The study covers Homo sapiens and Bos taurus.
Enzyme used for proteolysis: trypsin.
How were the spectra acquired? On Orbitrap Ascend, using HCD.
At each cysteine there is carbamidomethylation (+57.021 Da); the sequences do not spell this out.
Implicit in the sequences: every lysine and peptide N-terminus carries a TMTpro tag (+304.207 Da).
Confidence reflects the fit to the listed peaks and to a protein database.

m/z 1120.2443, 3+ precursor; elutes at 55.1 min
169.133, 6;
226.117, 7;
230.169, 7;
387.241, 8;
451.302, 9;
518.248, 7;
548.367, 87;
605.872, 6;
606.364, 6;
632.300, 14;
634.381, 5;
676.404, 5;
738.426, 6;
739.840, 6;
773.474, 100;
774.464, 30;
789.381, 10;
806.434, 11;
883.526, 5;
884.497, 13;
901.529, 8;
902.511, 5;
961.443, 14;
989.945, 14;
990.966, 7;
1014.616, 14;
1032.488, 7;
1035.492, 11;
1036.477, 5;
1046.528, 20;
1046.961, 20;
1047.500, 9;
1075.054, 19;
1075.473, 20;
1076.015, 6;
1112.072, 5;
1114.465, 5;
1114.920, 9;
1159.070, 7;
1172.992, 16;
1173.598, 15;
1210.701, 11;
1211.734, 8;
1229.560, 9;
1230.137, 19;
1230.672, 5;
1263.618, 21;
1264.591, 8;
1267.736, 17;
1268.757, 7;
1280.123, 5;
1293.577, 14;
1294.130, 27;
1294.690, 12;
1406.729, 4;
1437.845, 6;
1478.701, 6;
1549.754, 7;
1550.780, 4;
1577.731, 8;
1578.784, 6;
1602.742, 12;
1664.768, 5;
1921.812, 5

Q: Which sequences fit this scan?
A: TREDNDLDSQVSQEGLGPVLQPQPK
Conf.: probable

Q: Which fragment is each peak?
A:
548.37 → y2+
773.47 → y4+
387.24 → y4++
901.53 → y5+
1014.62 → y6+
605.87 → y8++
1267.74 → y9+
634.38 → y9++
1437.85 → y11+
806.43 → b4+
1035.49 → b6+
518.25 → b6++
1263.62 → b8+
632.30 → b8++
1478.70 → b10+
739.84 → b10++
1577.73 → b11+
789.38 → b11++
1664.77 → b12+
961.44 → b14++
989.95 → b15++
884.50 → y5-NH3+
1549.75 → a11+
226.12 → internal QP

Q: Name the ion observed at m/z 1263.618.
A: m/z 1263.618 is b8+: the first 8 residues (TREDNDLD), charge 1+.

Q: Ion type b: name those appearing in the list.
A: b4, b6, b8, b10, b11, b12, b14 and b15.

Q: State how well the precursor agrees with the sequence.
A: Theoretical m/z 1120.2627; mass error -16.4 ppm.